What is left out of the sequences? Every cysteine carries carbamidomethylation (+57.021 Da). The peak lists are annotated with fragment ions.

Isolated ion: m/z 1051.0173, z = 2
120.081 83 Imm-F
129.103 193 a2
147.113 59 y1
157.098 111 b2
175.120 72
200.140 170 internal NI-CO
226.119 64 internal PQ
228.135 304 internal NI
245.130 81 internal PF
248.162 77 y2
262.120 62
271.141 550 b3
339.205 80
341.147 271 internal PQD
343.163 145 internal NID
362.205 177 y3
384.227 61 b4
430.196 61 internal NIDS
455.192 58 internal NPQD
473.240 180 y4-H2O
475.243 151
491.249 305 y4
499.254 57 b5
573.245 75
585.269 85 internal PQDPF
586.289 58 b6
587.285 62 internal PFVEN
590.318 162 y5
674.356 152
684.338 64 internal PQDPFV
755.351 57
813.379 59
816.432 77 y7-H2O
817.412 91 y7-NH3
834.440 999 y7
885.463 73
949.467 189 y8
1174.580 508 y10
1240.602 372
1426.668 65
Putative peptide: GVNIDSLNNPQDPFVENTK, probability 0.99
PTMs: none
Formula: C90H141N25O33
Bonds covered: 13 of 18
Protein's organism: Homo sapiens

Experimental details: This one is from Homo sapiens. The sample: clinical group: histologically normal; time: adult; material: liver; extract: basic reversed-phase peptide fractionation; method: basic reversed-phase fractionation, LTQ Orbitrap Velos; fraction: 02. Precursor fragmentation: HCD.